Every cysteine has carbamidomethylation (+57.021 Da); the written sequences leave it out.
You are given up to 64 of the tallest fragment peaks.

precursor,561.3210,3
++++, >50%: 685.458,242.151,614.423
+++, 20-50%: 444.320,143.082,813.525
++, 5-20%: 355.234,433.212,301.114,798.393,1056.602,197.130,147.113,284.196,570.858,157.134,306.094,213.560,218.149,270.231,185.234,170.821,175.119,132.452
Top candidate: AAVIAAEGDAQAAVLLAK
Confidence: very strong, 99%
Runners-up: none found
Mods: none; Elemental formula: C74H128N20O24; Monoisotopic mass: 1680.9410 Da; Share of listed intensity explained: 75%; Residues whose order the peaks leave open: A5-E7, G8-D9, A13-V14
Assignments: 143.082 -> b2, 147.113 -> y1, 218.149 -> y2, 242.151 -> b3, 284.196 -> AVI internal, 355.234 -> b4, 444.320 -> y4, 614.423 -> y6, 685.458 -> y7, 798.393 -> b9, 813.525 -> y8, 1056.602 -> y11

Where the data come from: Species in the dataset: Spodoptera frugiperda and Trichoplusia ni. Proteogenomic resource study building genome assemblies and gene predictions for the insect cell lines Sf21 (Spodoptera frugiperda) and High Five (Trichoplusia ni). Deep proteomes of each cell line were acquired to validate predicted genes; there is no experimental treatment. Conditions of this sample: strain: High Five; material: cells; extract: tryptic peptides, high pH reversed-phase prefractionated; method: MaxQuant Andromeda peak list, HCD FTMS. enzyme=trypsin. Note that fragments of known charge are reported as if singly charged.